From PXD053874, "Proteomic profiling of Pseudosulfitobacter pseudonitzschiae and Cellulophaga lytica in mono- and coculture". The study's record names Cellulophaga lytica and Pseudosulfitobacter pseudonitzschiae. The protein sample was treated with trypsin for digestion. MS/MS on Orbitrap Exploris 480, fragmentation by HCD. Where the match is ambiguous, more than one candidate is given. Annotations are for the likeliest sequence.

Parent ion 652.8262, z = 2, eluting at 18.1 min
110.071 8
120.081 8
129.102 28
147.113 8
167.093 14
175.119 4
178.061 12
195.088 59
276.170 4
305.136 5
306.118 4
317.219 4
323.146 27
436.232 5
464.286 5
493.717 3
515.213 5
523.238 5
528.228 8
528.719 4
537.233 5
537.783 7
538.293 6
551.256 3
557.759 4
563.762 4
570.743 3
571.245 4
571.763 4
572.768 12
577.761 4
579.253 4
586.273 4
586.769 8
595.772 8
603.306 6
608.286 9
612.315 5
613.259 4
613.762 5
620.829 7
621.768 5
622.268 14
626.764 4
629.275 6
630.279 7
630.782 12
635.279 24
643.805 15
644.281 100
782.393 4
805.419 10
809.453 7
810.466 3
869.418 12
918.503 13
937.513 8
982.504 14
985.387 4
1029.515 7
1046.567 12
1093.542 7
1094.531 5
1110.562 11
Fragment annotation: 110.071 H immonium | 120.081 F immonium | 129.102 y1-H2O | 147.113 y1 | 167.093 a2 | 195.088 b2 | 305.136 b3-H2O | 306.118 b3-NH3 | 317.219 y3 | 323.146 b3 | 436.232 b4 | 464.286 y4 | 620.829 p-CH4SO++ | 782.393 y7 | 805.419 y8-CH4SO | 869.418 y8 | 918.503 y9-CH4SO | 982.504 y9 | 1046.567 y10-CH4SO | 1093.542 y10-NH3 | 1094.531 b11-CH4SO | 1110.562 y10
First choice: GHQLSNGM[+15.9949]FGIK, confident, 99%
PTMs: oxidation on M8
Chemical formula: C56H89N17O17S
Calculated monoisotopic mass: 1303.6343 Da
Mass error: +2.7 ppm
Matched intensity: 42%
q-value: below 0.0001
Source protein: Large ribosomal subunit protein uL16 (rplP, F0REZ9)
Protein positions: 24-35
Observed mass: 1303.638 Da